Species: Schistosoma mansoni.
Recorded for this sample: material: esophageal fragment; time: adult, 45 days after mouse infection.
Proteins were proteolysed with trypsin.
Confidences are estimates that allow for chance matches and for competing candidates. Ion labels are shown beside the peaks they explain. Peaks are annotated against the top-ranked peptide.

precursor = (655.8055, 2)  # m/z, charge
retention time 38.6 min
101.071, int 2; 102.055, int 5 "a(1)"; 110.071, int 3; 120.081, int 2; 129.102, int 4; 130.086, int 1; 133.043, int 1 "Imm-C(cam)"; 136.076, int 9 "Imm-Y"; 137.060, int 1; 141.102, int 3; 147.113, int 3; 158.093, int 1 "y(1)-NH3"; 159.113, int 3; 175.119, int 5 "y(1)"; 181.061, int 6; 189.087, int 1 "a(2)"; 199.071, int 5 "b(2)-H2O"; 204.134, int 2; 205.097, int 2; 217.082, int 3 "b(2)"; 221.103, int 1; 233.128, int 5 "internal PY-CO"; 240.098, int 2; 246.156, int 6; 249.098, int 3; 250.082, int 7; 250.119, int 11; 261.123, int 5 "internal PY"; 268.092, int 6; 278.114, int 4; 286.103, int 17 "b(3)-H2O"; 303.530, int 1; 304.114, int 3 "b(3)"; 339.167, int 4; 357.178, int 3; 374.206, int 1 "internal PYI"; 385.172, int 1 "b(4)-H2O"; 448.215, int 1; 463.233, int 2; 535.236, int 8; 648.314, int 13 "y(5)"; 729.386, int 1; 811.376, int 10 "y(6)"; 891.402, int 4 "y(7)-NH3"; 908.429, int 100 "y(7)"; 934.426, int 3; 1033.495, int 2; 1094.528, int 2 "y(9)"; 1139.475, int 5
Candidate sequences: {"ESSVPYIAC(cam)ER": "99%"}
Mods: carbamidomethylation on C9
Error: -0.6 ppm
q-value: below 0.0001
Protein match: XPG_I_2 domain-containing protein (A0A3Q0KCM9)
Species: Schistosoma mansoni
Neutral mass: 1309.596 Da
Stretches of unproven order: E1-S2, I7-E10